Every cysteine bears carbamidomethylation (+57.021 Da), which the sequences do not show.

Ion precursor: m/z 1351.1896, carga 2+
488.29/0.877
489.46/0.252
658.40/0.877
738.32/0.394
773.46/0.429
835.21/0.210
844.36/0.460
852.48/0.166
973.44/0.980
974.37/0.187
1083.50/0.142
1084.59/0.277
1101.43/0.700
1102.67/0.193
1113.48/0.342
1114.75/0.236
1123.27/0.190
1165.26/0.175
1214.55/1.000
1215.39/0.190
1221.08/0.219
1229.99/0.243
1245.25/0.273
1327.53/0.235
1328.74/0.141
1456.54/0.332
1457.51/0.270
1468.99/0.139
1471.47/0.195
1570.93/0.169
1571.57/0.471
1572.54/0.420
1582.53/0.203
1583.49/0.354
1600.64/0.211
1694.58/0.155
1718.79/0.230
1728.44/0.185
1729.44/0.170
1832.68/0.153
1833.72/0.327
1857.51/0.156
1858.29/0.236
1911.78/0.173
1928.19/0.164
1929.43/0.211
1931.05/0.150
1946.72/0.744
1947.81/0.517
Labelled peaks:
488.29: y4
658.40: y6 +GI
773.46: y7 +D
844.36: y8 +A
973.44: y9 +E
1101.43: y10 +Q
1214.55: y11 +L
1327.53: y12 +I
1456.54: y13 +E
1571.57: y14 +D
1718.79: y15 +F
1832.68: y16 +N
1946.72: y17 +N
1229.99: y22²⁺
1245.25: b11
1600.64: b14 +EIL
1083.50: y10-H2O
1084.59: y10-NH3
1221.08: y22-H2O²⁺
738.32: b7-NH3
852.48: b8-NH3
1113.48: b10-NH3
1582.53: b14-H2O
1911.78: b17-NH3
489.46: y4 M+1
974.37: y9 M+1
1215.39: y11 M+1
1457.51: y13 M+1
1572.54: y14 M+1
1947.81: y17 M+1
Interpretation: IENVEGLNNFDEILQEADGIILSR
Confidence in the match: 0.99
Other contenders: none found
PTMs: none
Elemental formula: C117H189N31O42
Precursor error: +1.5 ppm
Share of listed intensity explained: 76%
Bonds covered: 14 of 23
Precursor neutral mass: 2700.365 Da
Residues the ladder does not order: I1-E2, N3-L7, G19-I20, I21-R24

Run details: Sample: Oryza sativa. Tryptic digests of cultured rice cell proteins, optionally fractionated by SCX or IEF; nanoLC-MS/MS on an LTQ Orbitrap hybrid ion trap-orbitrap. The sample: material: undifferentiated cultured cells; extract: tryptic digest. The enzyme used for digestion was trypsin. Note that the instrument was LTQ Orbitrap. Fragment m/z values are accurate only to about 0.5.